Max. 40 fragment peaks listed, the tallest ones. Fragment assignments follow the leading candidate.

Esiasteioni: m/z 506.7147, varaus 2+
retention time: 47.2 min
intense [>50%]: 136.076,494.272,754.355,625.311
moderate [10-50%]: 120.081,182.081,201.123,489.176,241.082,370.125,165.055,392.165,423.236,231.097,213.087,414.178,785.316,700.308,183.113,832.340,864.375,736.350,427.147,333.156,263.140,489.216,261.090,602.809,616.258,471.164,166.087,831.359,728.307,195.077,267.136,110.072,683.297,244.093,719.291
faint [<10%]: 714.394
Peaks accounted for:
  182.08 y1
  414.18 b3
  616.26 b5
  831.36 b7
  719.29 y6-NH3
  110.07 imm(H)
  120.08 imm(F)
  136.08 imm(Y)
Call: FEHMATNY [leaning, 70%]
Neutral mass: 1011.415 Da
Further peaks fit a co-eluting peptide: EEEMARTF [z=2] - y1 166.09, y2 267.14, y3 423.24, y4 494.27, y5 625.31, y6 754.36

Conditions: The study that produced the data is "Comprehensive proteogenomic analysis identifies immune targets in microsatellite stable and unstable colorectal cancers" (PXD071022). The sample under study is from Homo sapiens. Sample preparation did not include digestion with a protease. The spectra were recorded on Orbitrap Ascend.